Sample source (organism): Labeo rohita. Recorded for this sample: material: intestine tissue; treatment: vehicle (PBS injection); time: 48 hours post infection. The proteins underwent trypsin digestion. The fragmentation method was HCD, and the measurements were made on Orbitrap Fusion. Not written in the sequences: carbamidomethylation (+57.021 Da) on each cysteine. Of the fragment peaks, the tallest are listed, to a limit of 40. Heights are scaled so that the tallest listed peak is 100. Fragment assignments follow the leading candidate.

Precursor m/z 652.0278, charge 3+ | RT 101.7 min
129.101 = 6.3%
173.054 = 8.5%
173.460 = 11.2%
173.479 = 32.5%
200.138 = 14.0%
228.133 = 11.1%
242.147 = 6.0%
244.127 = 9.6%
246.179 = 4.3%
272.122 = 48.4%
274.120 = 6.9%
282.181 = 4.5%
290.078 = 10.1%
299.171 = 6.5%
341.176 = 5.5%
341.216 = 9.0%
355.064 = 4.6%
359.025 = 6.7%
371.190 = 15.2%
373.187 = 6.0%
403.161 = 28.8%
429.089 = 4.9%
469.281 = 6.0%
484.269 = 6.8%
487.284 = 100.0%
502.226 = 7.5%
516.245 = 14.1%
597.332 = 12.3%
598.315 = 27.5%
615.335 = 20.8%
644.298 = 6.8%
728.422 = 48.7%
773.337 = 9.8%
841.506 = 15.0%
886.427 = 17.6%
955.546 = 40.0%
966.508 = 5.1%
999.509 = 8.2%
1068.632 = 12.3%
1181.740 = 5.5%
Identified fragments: y1-H2O (129.101) | b2 (173.054) | internal IN-CO (200.138) | internal IN (228.133) | internal LQ (242.147) | a3 (244.127) | y2 (246.179) | b3 (272.122) | internal LC (274.120) | internal CE (290.078) | y6-H2O(2+) (299.171) | internal LIN (341.216) | b4 (371.190) | internal VLC (373.187) | internal LCE (403.161) | b5 (484.269) | y5 (487.284) | internal VLCE (502.226) | internal LCEL (516.245) | y6-H2O (597.332) | y6-NH3 (598.315) | y6 (615.335) | b6 (644.298) | y7 (728.422) | b7 (773.337) | y8 (841.506) | b8 (886.427) | y9 (955.546) | b9 (999.509) | y10 (1068.632)
Top candidate: DGVVLCELINILQPGSVK
Reliability: 0.99
PTMs: only the fixed ones; Error: +0.5 ppm; Intensity explained: 86%; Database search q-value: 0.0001; Observed mass: 1953.062 Da; Stretches of unproven order: D1-G2, P14-S16, V17-K18